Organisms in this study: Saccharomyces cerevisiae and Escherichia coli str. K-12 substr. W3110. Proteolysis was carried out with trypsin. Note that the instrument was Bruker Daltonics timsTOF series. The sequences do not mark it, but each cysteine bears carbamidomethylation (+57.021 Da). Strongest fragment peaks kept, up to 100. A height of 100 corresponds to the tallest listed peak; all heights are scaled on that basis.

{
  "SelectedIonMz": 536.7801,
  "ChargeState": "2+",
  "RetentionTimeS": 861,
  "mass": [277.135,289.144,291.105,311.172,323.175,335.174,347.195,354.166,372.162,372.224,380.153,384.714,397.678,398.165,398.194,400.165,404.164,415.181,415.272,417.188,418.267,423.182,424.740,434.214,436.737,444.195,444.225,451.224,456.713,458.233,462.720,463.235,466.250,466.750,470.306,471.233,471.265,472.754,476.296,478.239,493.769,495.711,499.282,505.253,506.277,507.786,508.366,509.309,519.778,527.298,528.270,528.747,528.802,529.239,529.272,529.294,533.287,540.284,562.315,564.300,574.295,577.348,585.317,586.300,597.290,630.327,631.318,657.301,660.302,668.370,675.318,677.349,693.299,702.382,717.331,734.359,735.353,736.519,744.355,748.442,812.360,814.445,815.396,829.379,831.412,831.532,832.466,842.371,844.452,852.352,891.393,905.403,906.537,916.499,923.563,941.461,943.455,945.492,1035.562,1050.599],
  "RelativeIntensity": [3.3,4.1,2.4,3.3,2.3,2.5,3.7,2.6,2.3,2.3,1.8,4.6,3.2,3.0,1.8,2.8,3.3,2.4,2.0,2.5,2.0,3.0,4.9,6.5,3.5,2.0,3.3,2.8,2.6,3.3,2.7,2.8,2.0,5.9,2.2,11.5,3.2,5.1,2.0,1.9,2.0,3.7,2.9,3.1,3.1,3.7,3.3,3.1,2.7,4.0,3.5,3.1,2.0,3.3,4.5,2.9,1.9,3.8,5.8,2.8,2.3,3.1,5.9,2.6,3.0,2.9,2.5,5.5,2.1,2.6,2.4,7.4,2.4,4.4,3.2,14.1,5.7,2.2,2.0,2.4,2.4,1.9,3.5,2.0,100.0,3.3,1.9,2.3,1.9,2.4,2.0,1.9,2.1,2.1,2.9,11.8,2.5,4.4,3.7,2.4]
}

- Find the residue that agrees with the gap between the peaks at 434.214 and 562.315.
  Taking the difference yields 128.101, in agreement with lysine (K), residue mass 128.095.

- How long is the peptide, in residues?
  Residue count: 10.

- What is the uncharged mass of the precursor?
  Neutral mass: 1071.546 Da; formula: (m/z − 1.00728) × 2.

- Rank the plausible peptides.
  IQPGDKMAGR
ID confidence: firm, 99%
Other possibilities: none

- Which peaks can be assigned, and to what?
  311.172 (b6-H2O++), 398.165 (int. QPGD), 417.188 (y4-NH3), 434.214 (y4), 471.233 (y9-H2O++), 528.270 (precursor-NH3++), 529.239 (int. PGDKM), 562.315 (y5), 660.302 (y6-NH3), 677.349 (y6), 717.331 (y7-NH3), 734.359 (y7), 831.412 (y8), 941.461 (y9-H2O)

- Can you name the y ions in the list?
  y4, y5, y6, y7 and y8.

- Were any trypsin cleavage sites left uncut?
  The chain stayed uncut after K6, which makes 1.

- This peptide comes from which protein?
  DNA-directed RNA polymerase subunit beta (rpoB, P0A8V4, Escherichia coli), residues 1060 to 1069.

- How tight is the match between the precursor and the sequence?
  We calculate m/z 536.7820, so the error is -3.6 ppm.